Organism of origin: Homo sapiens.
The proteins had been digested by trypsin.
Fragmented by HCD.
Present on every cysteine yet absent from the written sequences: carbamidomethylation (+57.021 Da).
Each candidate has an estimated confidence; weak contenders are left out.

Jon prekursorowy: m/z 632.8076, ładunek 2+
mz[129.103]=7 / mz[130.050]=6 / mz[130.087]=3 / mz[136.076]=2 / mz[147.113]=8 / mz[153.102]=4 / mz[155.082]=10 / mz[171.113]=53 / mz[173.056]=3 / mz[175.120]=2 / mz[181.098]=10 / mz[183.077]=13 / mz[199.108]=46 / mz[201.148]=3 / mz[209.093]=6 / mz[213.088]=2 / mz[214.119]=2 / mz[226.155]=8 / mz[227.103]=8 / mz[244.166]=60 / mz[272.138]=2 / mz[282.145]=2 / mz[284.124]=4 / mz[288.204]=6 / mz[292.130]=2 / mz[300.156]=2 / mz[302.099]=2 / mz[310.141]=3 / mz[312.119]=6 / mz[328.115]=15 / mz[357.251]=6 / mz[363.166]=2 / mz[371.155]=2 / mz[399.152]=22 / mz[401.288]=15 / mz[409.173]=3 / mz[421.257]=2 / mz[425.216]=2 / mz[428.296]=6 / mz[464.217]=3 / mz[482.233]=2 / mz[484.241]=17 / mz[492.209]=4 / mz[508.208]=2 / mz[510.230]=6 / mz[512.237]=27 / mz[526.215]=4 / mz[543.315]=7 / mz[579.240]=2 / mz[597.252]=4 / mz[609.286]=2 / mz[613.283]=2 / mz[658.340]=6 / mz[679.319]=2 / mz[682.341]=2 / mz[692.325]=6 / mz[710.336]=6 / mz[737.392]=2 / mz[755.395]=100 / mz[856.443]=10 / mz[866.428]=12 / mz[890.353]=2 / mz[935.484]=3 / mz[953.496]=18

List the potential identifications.
[-17.0265]-QAEPTPDDALPK
Est. probability: 99%

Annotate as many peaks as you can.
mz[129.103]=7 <y_1-H2O> / mz[130.050]=6 <unassigned> / mz[130.087]=3 <y_1-NH3> / mz[136.076]=2 <unassigned> / mz[147.113]=8 <y_1> / mz[153.102]=4 <unassigned> / mz[155.082]=10 <a_2> / mz[171.113]=53 <PT-CO internal> / mz[173.056]=3 <unassigned> / mz[175.120]=2 <unassigned> / mz[181.098]=10 <PT-H2O internal> / mz[183.077]=13 <b_2> / mz[199.108]=46 <PT internal> / mz[201.148]=3 <unassigned> / mz[209.093]=6 <EP-H2O internal> / mz[213.088]=2 <PD internal> / mz[214.119]=2 <unassigned> / mz[226.155]=8 <y_2-H2O> / mz[227.103]=8 <EP internal> / mz[244.166]=60 <y_2> / mz[272.138]=2 <unassigned> / mz[282.145]=2 <unassigned> / mz[284.124]=4 <a_3> / mz[288.204]=6 <unassigned> / mz[292.130]=2 <unassigned> / mz[300.156]=2 <DAL internal> / mz[302.099]=2 <DDA internal> / mz[310.141]=3 <unassigned> / mz[312.119]=6 <b_3> / mz[328.115]=15 <PDD internal> / mz[357.251]=6 <y_3> / mz[363.166]=2 <unassigned> / mz[371.155]=2 <unassigned> / mz[399.152]=22 <PDDA internal> / mz[401.288]=15 <unassigned> / mz[409.173]=3 <b_4> / mz[421.257]=2 <unassigned> / mz[425.216]=2 <unassigned> / mz[428.296]=6 <unassigned> / mz[464.217]=3 <unassigned> / mz[482.233]=2 <unassigned> / mz[484.241]=17 <unassigned> / mz[492.209]=4 <b_5-H2O> / mz[508.208]=2 <unassigned> / mz[510.230]=6 <unassigned> / mz[512.237]=27 <PDDAL internal> / mz[526.215]=4 <PTPDD internal> / mz[543.315]=7 <y_5> / mz[579.240]=2 <unassigned> / mz[597.252]=4 <PTPDDA internal> / mz[609.286]=2 <PDDALP internal> / mz[613.283]=2 <unassigned> / mz[658.340]=6 <y_6> / mz[679.319]=2 <unassigned> / mz[682.341]=2 <unassigned> / mz[692.325]=6 <unassigned> / mz[710.336]=6 <unassigned> / mz[737.392]=2 <unassigned> / mz[755.395]=100 <y_7> / mz[856.443]=10 <y_8> / mz[866.428]=12 <unassigned> / mz[890.353]=2 <b_9-H2O> / mz[935.484]=3 <y_9-H2O> / mz[953.496]=18 <y_9>

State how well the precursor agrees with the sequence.
The theoretical m/z is 632.8064, which gives an error of +1.9 ppm.